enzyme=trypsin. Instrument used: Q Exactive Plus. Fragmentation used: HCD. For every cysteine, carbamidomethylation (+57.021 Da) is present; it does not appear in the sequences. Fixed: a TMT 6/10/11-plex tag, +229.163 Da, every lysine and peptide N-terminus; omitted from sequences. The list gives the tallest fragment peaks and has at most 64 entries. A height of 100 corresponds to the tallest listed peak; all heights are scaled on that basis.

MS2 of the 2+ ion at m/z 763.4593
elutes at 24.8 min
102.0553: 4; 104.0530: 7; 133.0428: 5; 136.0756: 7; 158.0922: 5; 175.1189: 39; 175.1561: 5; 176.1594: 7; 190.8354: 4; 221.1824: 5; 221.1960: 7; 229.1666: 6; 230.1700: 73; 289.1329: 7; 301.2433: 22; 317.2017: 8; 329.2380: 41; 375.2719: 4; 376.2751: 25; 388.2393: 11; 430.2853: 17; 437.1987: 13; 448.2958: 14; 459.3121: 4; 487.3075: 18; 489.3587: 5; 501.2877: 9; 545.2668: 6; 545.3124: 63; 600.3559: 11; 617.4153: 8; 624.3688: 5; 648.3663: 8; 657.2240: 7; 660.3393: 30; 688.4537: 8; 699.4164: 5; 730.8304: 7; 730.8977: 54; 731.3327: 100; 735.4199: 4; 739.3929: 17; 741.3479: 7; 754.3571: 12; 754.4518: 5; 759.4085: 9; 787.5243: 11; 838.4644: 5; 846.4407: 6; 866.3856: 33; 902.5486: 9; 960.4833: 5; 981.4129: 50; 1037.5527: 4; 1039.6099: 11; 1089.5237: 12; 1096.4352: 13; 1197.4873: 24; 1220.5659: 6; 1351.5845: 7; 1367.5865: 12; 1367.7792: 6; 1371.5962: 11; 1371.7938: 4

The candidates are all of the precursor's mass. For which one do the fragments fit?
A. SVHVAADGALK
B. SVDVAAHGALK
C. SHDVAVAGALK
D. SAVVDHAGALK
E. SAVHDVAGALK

Select E (SAVHDVAGALK).

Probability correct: 0.99
Assignments: tag ion 230.17; y1 376.28; b3 487.31; b5 739.39; b2 388.24; y6 787.52; y8 1039.61; y7 902.55; b1 317.20; y5 688.45; y4 617.42; precursor-18^2 754.45; b6 838.46; b4 624.37; y2 489.36; b9 1037.55; a3 459.31